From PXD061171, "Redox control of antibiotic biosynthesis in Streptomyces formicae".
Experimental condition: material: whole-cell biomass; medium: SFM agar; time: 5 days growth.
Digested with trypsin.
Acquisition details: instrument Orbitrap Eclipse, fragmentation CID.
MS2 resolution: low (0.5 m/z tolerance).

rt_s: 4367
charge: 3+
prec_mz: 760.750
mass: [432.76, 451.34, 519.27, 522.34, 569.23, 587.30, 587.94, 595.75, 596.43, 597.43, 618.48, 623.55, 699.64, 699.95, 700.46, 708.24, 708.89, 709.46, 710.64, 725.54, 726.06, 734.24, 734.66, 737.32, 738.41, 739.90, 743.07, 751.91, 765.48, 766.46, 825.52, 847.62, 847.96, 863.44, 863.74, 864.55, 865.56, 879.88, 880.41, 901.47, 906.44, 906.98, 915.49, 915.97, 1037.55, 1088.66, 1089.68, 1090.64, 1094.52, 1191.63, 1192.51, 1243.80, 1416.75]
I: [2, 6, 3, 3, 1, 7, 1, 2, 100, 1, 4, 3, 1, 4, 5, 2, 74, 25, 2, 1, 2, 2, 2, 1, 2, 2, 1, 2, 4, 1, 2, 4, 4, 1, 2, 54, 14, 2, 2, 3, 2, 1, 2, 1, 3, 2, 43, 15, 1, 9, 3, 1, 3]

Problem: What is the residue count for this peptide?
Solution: 16 amino acid residues.

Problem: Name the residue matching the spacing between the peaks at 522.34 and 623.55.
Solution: The separation is 101.21, consistent with threonine (T) at residue mass 101.05.

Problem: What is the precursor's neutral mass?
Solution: 2279.228 Da, obtained as 3 × (m/z − 1.00728).

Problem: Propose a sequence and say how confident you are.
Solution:
1) [TMTpro]-EAIFVPQPGPDSDTAK[TMTpro] - confident, 99%

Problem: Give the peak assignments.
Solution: y9²⁺ at 596.43; y11²⁺ at 708.89; b5 at 864.55; b7 at 1089.68; b7+i at 1090.64; b5+i at 865.56; y9 at 1191.63; y9-H2O²⁺ at 587.30; y1 at 451.34; y11-H2O²⁺ at 699.95; b4 at 765.48; b3 at 618.48; y7²⁺ at 519.27; y2 at 522.34; y9+i at 1192.51; y11 at 1416.75; y3 at 623.55; y7 at 1037.55; b15-H2O²⁺ at 906.44; b4+i at 766.46